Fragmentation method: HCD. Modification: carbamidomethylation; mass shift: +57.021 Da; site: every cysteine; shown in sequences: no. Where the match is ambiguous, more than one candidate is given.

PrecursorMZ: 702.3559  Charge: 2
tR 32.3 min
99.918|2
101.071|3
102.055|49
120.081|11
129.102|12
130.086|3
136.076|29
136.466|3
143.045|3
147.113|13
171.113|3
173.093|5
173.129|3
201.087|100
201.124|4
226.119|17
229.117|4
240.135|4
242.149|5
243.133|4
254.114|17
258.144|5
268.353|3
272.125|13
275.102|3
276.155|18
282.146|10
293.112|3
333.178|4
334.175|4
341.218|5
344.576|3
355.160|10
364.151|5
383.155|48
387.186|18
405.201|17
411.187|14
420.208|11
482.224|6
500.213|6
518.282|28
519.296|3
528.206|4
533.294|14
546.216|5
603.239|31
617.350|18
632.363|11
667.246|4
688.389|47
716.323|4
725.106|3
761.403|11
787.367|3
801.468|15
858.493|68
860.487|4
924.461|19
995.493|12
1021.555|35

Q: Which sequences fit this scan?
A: {"[-17.0265]-QAAEYGLAVLEEK": 0.99}

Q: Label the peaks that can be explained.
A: int AE = 201.09, y8+ = 858.49, imm E = 102.06, b4+ = 383.16, y6+ = 688.39, y9+ = 1021.56, b6+ = 603.24, imm Y = 136.08, y4+ = 518.28, y5+ = 617.35, y2+ = 276.16, y3-H2O+ = 387.19, b3+ = 254.11, y3+ = 405.20, a3+ = 226.12, y7+ = 801.47, y1+ = 147.11, int AAE = 272.13, y1-H2O+ = 129.10, a4+ = 355.16, int AEY = 364.15, y2-H2O+ = 258.14, b5+ = 546.22, int GLAV = 341.22, int GLA = 242.15, int AE-CO = 173.09, b7+ = 716.32, b5-H2O+ = 528.21, int LE = 243.13, int YGL = 334.18, y1-NH3+ = 130.09, int EY-H2O = 275.10, int GL = 171.11, b8+ = 787.37, int EY = 293.11, imm Q = 101.07